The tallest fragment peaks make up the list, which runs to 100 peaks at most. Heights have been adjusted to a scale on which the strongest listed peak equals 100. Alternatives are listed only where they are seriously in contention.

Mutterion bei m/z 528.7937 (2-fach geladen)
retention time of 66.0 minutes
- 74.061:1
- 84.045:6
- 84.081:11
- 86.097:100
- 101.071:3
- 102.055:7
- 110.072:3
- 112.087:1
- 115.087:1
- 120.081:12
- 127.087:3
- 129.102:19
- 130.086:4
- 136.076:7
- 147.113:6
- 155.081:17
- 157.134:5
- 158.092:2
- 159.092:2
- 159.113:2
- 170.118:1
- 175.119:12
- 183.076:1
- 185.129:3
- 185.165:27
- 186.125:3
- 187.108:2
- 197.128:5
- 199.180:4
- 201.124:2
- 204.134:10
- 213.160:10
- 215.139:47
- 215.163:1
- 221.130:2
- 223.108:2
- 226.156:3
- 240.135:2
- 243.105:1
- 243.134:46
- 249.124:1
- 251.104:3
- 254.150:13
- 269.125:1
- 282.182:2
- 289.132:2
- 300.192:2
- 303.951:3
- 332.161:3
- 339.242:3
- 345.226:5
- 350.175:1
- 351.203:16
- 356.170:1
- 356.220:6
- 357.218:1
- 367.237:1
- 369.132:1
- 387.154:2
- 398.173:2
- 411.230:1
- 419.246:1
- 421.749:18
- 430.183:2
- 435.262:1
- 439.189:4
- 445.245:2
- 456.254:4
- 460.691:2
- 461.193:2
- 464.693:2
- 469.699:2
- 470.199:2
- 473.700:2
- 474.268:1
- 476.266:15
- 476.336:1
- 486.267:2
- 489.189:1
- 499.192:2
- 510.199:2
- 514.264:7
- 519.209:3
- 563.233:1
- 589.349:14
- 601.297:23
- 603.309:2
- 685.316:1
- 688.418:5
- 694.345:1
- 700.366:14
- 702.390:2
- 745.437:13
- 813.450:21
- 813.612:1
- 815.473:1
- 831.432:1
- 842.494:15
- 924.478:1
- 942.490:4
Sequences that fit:
- LELVSYFGK as its M+1 isotope, probability 0.90
- RLSEPGELR, probability 0.05
Another sequence also explains some of the peaks.
Modified residues: none
Monoisotopic mass: 1054.5699 Da
Share of listed intensity explained: 57%
Bond coverage: 8 of 8
Assigned peaks (first sequence):
- 84.045: E-H2O immonium
- 84.081: K-NH3 immonium
- 86.097: L/I immonium
- 102.055: E immonium
- 120.081: F immonium
- 129.102: y1-H2O
- 130.086: y1-NH3
- 136.076: Y immonium
- 147.113: y1
- 186.125: y2-H2O
- 187.108: y2-NH3
- 204.134: y2
- 215.139: a2
- 223.108: int(SY-CO)
- 243.134: b2
- 249.124: y4-NH3++
- 251.104: int(SY)
- 282.182: int(LVS-H2O)
- 300.192: int(LVS)
- 351.203: y3
- 356.220: b3
- 398.173: int(SYF)
- 514.264: y4
- 601.297: y5
- 700.366: y6
- 813.450: y7
- 924.478: y8-H2O
- 942.490: y8
Probably mixed in: IVPGVIGLMR [z=2] - y1 175.119, b2 213.160, b4 367.237, y3 419.246, y4 476.266, y5 589.349, y6 688.418, y7 745.437, y8 842.494

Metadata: The biological material was derived from Mus musculus. Proteolytic enzyme: trypsin. Acquisition details: instrument Q Exactive HF, fragmentation HCD.